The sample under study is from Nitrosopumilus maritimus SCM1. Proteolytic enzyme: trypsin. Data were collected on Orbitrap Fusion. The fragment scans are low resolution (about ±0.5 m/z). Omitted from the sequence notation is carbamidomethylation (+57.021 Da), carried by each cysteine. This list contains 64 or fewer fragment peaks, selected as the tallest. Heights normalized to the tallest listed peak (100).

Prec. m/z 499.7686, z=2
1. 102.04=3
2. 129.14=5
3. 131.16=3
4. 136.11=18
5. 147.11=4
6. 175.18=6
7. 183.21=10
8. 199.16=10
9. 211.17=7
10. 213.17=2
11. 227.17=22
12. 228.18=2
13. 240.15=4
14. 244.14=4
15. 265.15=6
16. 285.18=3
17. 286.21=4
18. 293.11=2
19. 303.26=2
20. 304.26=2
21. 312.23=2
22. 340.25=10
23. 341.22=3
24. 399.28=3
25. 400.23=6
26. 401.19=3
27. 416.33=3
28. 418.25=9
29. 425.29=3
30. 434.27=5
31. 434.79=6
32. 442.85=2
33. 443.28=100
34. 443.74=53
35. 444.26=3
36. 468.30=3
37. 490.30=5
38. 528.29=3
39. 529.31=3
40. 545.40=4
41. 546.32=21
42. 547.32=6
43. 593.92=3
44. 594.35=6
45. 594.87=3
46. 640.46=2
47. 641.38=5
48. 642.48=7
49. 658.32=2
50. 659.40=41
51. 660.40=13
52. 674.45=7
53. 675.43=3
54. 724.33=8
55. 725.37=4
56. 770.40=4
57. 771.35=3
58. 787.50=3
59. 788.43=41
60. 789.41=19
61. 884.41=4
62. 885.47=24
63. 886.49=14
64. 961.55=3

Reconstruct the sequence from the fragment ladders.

The precursor has m/z 499.7686 and charge 2+, which gives a neutral mass of 997.523 Da.

Reading the y ions from the C-terminus, with water plus a proton (19.018) as the start:
y1 175.18: +156.16 = R
y2 304.26: +129.08 = E
y3 418.25: +113.99 = N
y4 546.32: +128.07 = K/Q
y5 659.40: +113.08 = L/I
y6 788.43: +129.03 = E
y7 885.47: +97.04 = P
MH+ - last y ion: 113.06 = L/I

From the N-terminus, the b series, with one proton (1.007) as its origin:
b2 211.17: +210.16 = possibly L/I + P (order not shown)
b3 340.25: +129.08 = E

Matched peptide: LPEIQNER. Calculated mass: 997.519 Da. The ladders do not distinguish L from I or K from Q.

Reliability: 99%
Peak labels: 175.18 -> y1, 183.21 -> a2, 211.17 -> b2, 286.21 -> y2-H2O, 304.26 -> y2, 312.23 -> a3, 340.25 -> b3, 400.23 -> y3-H2O, 418.25 -> y3, 425.29 -> a4, 443.28 -> y7 2+, 528.29 -> y4-H2O, 529.31 -> y4-NH3, 546.32 -> y4, 547.32 -> y4 isotope, 641.38 -> y5-H2O, 659.40 -> y5, 660.40 -> y5 isotope, 770.40 -> y6-H2O, 788.43 -> y6, 789.41 -> y6 isotope, 885.47 -> y7, 886.49 -> y7 isotope